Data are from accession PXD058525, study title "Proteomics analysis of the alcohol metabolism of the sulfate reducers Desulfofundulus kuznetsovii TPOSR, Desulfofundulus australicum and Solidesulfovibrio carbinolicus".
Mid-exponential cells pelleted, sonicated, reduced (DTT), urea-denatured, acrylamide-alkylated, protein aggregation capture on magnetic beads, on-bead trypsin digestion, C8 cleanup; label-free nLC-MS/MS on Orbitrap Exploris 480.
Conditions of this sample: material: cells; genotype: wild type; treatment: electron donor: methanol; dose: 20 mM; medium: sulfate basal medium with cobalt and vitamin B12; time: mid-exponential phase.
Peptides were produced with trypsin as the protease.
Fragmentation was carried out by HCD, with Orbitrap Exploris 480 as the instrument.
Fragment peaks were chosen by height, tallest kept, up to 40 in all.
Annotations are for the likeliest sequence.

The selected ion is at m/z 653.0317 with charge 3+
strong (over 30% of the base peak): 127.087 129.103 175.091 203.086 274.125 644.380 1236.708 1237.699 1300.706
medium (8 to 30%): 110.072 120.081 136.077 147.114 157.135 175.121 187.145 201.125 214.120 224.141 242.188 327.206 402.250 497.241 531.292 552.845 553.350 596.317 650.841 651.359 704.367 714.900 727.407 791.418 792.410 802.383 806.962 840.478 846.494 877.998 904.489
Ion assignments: {"175.091": "a(2)", "1300.706": "y(11)", "203.086": "b(2)", "644.380": "y(5)", "274.125": "b(3)", "1236.708": "y(11)-CH4SO", "175.121": "y(1)", "214.120": "int(AAA)", "877.998": "y(16)^2", "806.962": "y(14)^2", "791.418": "y(6)", "531.292": "y(4)", "327.206": "int(AAAL)", "714.900": "y(12)^2", "650.841": "y(11)^2", "904.489": "y(7)", "402.250": "y(3)", "242.188": "int(LK)"}
Interpretation: AMAAALKPGEILM[+15.9949]LENLR
Match probability: 99%
Modified residues: oxidation on M13
Calculated monoisotopic mass: 1956.0536 Da
Precursor mass error: +10.0 ppm
Bonds covered: 11 of 17
Protein: Phosphoglycerate kinase (pgk, A0A4P6HL23)
Protein positions: 101-118
Observed mass: 1956.073 Da